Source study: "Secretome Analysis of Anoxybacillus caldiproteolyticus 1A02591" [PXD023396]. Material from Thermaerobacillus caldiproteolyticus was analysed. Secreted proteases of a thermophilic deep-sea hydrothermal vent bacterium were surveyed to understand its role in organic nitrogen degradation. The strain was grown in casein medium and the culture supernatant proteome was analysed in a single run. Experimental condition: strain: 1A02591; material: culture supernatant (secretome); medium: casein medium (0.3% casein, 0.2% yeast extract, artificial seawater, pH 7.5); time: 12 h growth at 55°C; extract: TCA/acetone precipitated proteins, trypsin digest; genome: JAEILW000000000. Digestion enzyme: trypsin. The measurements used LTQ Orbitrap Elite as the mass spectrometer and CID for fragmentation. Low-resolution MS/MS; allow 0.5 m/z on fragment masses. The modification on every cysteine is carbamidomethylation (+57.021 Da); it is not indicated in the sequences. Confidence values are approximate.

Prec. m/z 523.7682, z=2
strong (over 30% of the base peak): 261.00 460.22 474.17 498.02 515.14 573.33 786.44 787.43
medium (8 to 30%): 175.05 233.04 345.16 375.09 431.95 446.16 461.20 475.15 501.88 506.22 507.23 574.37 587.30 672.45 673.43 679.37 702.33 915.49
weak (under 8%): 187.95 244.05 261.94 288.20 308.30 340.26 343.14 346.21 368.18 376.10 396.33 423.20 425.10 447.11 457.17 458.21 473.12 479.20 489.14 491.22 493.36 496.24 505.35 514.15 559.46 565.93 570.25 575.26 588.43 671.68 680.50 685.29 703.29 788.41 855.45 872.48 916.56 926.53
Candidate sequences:
1. MENVLDGIR (confidence 99%)
Modified residues: none; Formula: C43H75N13O15S; Calculated mass: 1045.5226 Da; Error: -0.7 ppm; Matched intensity: 73%; Cleavages seen: 8 of 8; Protein match: Chemotaxis protein CheA (HNR31_000742, A0A7V9Z4M1); Residues: 67-75; Measured neutral mass: 1045.522 Da
Interpreted peaks:
175.05  y1
288.20  y2
345.16  y3
460.22  y4
573.33  y5
672.45  y6
786.44  y7
915.49  y8
458.21  y8++
261.00  b2
375.09  b3
474.17  b4
587.30  b5
702.33  b6
872.48  b8
457.17  b4-NH3
570.25  b5-NH3
685.29  b6-NH3
855.45  b8-NH3
233.04  a2
446.16  a4
515.14  precursor-H2O++
376.10  b3 isotope
461.20  y4 isotope
475.15  b4 isotope
574.37  y5 isotope
588.43  b5 isotope
673.43  y6 isotope
703.29  b6 isotope
787.43  y7 isotope
916.56  y8 isotope